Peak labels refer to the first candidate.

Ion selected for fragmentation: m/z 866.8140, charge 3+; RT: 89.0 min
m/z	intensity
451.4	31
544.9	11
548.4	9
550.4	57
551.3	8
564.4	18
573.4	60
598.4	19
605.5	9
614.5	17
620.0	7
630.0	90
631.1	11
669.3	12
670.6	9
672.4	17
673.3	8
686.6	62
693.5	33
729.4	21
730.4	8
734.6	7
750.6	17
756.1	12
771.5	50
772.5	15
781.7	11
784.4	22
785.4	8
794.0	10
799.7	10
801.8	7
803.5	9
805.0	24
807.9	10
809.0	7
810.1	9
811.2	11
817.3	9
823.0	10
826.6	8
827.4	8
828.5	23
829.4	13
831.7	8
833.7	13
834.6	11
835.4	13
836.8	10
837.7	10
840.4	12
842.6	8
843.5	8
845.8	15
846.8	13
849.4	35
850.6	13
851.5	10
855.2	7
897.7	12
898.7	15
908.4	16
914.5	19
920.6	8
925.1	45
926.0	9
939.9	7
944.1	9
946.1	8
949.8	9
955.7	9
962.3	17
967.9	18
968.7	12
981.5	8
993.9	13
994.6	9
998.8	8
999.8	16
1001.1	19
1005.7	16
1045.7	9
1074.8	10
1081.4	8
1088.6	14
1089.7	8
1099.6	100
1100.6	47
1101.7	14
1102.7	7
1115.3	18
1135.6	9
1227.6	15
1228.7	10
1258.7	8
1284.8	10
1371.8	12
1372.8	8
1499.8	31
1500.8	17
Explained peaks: 451.4 [y1]; 550.4 [y7²⁺]; 573.4 [b9²⁺ or b3]; 598.4 [y2]; 614.5 [y8²⁺]; 630.0 [b10²⁺]; 669.3 [y3]; 672.4 [b4]; 673.3 [b4 13C]; 686.6 [b11²⁺]; 750.6 [b12²⁺]; 756.1 [y11²⁺]; 771.5 [b5]; 772.5 [b5 13C]; 784.4 [y4]; 785.4 [y4 13C]; 828.5 [b6]; 829.4 [b6 13C]; 837.7 [y12²⁺]; 914.5 [y14²⁺]; 1001.1 [b17²⁺]; 1074.8 [b18²⁺]; 1088.6 [b8]; 1089.7 [b8 13C]; 1099.6 [y7]; 1100.6 [y7 13C]; 1227.6 [y8]; 1228.7 [y8 13C]; 1258.7 [b10]; 1371.8 [b11]; 1372.8 [b11 13C]; 1499.8 [b12]; 1500.8 [b12 13C]
Best candidate: [+304.2071]-GPNVVGPYGLLQPFADAM[+15.9949]K[+304.2071]
Estimated probability: 0.99
Modifications: a TMTpro tag on the N-terminus, oxidation on M18 and a TMTpro tag on K19 | Formula: C107[13C]14H190N24[15N]4O32S | Explained intensity: 52% | Bond coverage: 12 of 18 | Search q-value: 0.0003 | Protein match: NADH-ubiquinone oxidoreductase chain 1 (MT-ND1, P03886) | Organism: Homo sapiens | Residues whose order the peaks leave open: G1-V4, G9-L10, P13-A15

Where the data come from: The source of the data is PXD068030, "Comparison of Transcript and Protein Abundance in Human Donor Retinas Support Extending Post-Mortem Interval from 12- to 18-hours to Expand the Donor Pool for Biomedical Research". Taxon: Homo sapiens. Sample details: material: retina (macular punch inferior to fovea); mixed in multiplex: post-mortem interval 12 h and 18 h, 7 donors; fraction: high pH fraction 32% acetonitrile. The peptides result from digestion with trypsin. Instrument: Orbitrap Eclipse, CID. Fragment tolerance: 0.5 m/z.